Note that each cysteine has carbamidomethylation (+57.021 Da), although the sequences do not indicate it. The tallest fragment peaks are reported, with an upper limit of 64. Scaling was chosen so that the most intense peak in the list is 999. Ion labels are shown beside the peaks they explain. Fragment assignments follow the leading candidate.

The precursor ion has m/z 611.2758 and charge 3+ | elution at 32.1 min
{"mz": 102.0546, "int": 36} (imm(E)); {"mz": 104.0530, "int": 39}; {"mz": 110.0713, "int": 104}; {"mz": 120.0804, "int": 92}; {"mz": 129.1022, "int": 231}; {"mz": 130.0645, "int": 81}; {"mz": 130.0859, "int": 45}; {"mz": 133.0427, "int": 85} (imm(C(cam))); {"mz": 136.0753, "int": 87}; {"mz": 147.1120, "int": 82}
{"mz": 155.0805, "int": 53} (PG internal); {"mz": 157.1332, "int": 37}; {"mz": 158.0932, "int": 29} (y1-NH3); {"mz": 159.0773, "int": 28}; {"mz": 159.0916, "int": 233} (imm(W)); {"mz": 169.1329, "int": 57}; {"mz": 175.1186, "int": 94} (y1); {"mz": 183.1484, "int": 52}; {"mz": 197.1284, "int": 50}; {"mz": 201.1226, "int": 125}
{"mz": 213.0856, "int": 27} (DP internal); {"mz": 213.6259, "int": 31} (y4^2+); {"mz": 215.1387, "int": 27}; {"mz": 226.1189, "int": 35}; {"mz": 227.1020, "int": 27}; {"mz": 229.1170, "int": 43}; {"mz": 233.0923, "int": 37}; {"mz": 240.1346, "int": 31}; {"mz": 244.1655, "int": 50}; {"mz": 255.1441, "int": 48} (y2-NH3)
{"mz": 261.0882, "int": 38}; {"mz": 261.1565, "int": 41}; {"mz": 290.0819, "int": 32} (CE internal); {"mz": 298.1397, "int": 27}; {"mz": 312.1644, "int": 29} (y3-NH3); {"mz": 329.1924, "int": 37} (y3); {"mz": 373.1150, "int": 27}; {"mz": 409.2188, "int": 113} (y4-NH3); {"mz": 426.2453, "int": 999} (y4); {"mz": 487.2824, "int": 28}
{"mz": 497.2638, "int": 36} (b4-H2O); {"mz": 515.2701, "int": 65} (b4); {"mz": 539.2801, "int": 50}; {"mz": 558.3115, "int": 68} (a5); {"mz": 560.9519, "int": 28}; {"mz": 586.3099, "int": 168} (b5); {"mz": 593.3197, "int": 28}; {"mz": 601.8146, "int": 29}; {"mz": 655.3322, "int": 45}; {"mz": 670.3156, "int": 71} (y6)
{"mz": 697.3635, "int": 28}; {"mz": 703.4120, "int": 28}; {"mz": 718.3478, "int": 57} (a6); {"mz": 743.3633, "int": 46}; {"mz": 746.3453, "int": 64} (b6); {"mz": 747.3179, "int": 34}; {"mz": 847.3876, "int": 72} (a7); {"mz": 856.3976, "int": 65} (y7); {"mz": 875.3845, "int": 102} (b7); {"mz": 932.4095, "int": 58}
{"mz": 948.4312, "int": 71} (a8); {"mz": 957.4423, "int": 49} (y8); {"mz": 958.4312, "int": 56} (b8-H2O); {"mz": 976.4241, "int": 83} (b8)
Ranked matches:
  RAWTACETWEDPGPR | 0.99
PTMs: only the fixed ones
Intensity explained: 60%
Order taken from the database: R1-T4, E10-D11, G13-P14

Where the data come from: Experimental condition: run type: standard. The peptide ions were fragmented by HCD. The sample consists of synthetic peptides.